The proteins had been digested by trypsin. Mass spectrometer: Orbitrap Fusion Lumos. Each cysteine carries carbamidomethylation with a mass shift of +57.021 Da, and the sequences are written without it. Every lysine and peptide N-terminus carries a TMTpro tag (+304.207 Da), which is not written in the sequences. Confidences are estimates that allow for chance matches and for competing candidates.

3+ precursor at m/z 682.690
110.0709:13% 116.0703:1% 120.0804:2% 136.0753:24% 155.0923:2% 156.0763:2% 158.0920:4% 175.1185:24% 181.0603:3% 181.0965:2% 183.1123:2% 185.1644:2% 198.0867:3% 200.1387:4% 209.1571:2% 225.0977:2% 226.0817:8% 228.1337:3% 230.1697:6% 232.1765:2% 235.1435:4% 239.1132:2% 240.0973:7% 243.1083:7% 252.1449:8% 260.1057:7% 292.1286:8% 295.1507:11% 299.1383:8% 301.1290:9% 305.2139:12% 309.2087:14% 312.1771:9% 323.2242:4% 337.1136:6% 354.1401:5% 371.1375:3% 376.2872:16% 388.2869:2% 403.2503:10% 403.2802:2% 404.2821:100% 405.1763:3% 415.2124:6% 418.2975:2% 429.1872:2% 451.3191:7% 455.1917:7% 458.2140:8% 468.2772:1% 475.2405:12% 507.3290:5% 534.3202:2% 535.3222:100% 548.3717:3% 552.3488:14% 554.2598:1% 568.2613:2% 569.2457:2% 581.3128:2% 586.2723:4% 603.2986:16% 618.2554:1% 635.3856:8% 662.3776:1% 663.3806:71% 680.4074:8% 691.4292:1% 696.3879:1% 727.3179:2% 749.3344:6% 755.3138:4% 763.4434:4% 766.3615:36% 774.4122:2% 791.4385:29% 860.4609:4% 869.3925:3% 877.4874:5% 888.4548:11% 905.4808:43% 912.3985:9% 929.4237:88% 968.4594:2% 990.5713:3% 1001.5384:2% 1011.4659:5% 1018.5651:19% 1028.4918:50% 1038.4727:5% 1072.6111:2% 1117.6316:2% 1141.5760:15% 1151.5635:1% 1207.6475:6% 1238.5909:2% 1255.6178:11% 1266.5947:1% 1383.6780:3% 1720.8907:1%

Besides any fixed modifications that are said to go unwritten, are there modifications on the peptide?
No reportable modification.

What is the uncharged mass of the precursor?
It is 2045.048 Da, since (m/z − 1.00728) × 3 gives that value.

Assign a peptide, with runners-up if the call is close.
1. VMQQNLVYYQYHR (secure, 99%)

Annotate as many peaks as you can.
- y1, 175.1185
- y2, 312.1771
- y3, 475.2405
- y4, 603.2986
- y5, 766.3615
- y6, 929.4237
- y7, 1028.4918
- y8, 1141.5760
- y9, 1255.6178
- y10, 1383.6780
- b1, 404.2821
- b2, 535.3222
- b3, 663.3806
- b4, 791.4385
- b5, 905.4808
- b6, 1018.5651
- b7, 1117.6316
- y1-17, 158.0920
- y2-17, 295.1507
- y3-17, 458.2140
- y4-17, 586.2723
- y5-17, 749.3344
- y6-17, 912.3985
- y7-17, 1011.4659
- y9-17, 1238.5909
- b4-17, 774.4122
- b5-17, 888.4548
- b6-17, 1001.5384
- a1, 376.2872
- a2, 507.3290
- a3, 635.3856
- a4, 763.4434
- a5, 877.4874
- a6, 990.5713
- internal-NL-28, 200.1387
- internal-NL, 228.1337
- internal-QN, 243.1083
- internal-MQ, 260.1057
- internal-YQ, 292.1286
- internal-YH, 301.1290
- internal-QYH, 429.1872
- internal-YYQ, 455.1917
- internal-VYYQ, 554.2598
- internal-YYQY, 618.2554
- H immonium, 110.0709
- Y immonium, 136.0753
- whole tag, 305.2139

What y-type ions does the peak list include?
y1, y2, y3, y4, y5, y6, y7, y8, y9 and y10.

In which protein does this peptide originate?
Cartilage-associated protein (Crtap, Q9CYD3), residues 329 to 341.

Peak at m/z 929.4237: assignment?
The peak at m/z 929.4237 is y6: the last 6 residues (YYQYHR), charge 1+.